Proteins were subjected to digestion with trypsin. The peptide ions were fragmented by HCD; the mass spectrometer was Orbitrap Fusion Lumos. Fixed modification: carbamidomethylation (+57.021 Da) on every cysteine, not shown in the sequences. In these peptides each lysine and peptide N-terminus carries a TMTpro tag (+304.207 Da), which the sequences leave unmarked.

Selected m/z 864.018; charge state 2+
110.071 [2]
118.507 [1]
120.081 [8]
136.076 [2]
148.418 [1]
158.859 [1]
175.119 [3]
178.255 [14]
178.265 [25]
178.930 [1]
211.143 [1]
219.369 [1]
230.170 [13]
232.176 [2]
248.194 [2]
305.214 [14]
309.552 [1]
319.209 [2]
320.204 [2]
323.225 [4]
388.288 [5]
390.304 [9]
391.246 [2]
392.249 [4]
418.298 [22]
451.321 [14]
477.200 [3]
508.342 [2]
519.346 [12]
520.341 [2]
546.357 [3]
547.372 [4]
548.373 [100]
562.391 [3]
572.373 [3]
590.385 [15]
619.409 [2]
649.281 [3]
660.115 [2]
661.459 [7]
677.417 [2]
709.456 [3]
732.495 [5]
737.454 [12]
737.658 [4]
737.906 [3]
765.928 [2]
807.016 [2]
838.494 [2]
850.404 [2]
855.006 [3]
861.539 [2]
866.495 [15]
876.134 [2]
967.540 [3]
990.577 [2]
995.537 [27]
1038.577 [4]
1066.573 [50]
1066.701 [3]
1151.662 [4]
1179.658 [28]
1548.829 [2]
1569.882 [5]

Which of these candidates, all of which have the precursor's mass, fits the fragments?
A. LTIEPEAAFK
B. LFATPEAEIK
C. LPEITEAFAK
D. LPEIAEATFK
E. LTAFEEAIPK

E fits best.

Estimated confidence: 99%
Ions assigned: y1 at 451.321; y2 at 548.373; y3 at 661.459; y4 at 732.495; y5 at 861.539; y6 at 990.577; b1 at 418.298; b2 at 519.346; b3 at 590.385; b4 at 737.454; b5 at 866.495; b6 at 995.537; b7 at 1066.573; b8 at 1179.658; b3-H2O at 572.373; a1 at 390.304; a3 at 562.391; a4 at 709.456; a6 at 967.540; a7 at 1038.577; a8 at 1151.662; p-H2O++ at 855.006; int. IP at 211.143; int. AFEE at 477.200; imm(F) at 120.081; cleaved tag at 305.214